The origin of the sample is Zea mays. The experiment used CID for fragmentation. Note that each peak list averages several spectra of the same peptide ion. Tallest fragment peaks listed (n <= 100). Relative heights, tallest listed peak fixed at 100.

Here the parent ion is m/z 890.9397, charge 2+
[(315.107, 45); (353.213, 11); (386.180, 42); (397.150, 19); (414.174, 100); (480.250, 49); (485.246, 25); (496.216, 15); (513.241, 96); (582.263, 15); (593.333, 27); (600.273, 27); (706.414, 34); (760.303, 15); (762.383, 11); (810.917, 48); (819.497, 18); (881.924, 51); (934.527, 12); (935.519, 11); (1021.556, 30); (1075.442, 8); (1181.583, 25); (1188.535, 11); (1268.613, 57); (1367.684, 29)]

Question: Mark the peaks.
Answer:
480.250 → y4
593.333 → y5 +I
706.414 → y6 +L
819.497 → y7 +I
934.527 → y8 +D
1021.556 → y9 +S
1181.583 → y10 +C(+57.02)
1268.613 → y11 +S
1367.684 → y12 +V
762.383 → y14^2 +GV
810.917 → y15^2 +P
315.107 → b3 +C(+57.02)PG
414.174 → b4 +V
513.241 → b5 +V
600.273 → b6 +S
760.303 → b7 +C(+57.02)
1075.442 → b10 +SDI
1188.535 → b11 +L
582.263 → b6-H2O
386.180 → a4
485.246 → a5
881.924 → p-H2O^2
353.213 → int(PGVV)
935.519 → y8 isotope

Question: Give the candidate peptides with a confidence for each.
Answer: C(+57.02)PGVVSC(+57.02)SDILIYAAR, confident

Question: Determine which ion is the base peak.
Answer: m/z 414.174, ion b4, the first 4 residues (CPGV), charge 1+.

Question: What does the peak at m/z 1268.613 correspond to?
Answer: m/z 1268.613 is assigned as y11, that is, the last 11 residues (SCSDILIYAAR), charge 1+.

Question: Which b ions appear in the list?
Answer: b3, b4, b5, b6, b7, b10 and b11.

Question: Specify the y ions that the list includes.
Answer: y4, y5, y6, y7, y8, y9, y10, y11, y12, y14 and y15.